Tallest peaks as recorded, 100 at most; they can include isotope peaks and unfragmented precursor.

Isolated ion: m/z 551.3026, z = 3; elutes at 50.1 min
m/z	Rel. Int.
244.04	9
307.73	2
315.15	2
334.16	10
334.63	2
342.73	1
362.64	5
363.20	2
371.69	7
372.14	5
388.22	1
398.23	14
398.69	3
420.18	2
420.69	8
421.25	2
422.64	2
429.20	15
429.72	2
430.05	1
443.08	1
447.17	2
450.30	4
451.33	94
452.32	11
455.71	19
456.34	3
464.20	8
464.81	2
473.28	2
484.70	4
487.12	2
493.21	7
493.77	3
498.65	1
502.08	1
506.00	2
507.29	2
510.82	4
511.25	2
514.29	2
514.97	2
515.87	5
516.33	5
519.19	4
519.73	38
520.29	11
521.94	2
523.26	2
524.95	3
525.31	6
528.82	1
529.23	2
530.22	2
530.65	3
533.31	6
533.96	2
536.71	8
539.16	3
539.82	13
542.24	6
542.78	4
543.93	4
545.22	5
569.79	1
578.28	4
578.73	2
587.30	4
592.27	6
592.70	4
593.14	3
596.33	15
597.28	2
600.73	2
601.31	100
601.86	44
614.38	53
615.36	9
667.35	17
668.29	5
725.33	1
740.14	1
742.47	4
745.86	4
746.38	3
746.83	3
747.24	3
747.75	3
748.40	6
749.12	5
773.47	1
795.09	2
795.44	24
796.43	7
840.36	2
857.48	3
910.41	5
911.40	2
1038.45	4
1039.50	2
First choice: [TMTpro]-GYAAQDQYK[TMTpro] 99%
Modified residues: a TMTpro tag on the N-terminus and a TMTpro tag on K9; Calculated mass: 1650.8863 Da; Bond coverage: 7 of 8; Organism: Streptomyces formicae; Neutral mass: 1650.886 Da; Order not fixed by the main ion series: G1-Y2
Explained peaks:
- b4++ or a1, 334.16
- b5++, 398.23
- y4++, 429.20
- y1, 451.33
- y1 isotope, 452.32
- b6++, 455.71
- y5++, 493.21
- b2-H2O, 507.29
- b7++, 519.73
- b2, 525.31
- b3-H2O, 578.28
- b3, 596.33
- b3 isotope, 597.28
- b8++, 601.31
- y2, 614.38
- y2 isotope, 615.36
- b4, 667.35
- b4 isotope, 668.29
- y3, 742.47
- b5, 795.44
- b5 isotope, 796.43
- y4, 857.48
- b6, 910.41
- b6 isotope, 911.40

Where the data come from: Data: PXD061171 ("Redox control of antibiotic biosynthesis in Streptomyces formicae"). Species of origin: Streptomyces formicae. The sample: material: whole-cell biomass; medium: SFM agar; time: 5 days growth. The peptides result from digestion with trypsin. Run on Orbitrap Eclipse, fragmented with CID. Expect fragment mass errors of up to 0.5 m/z.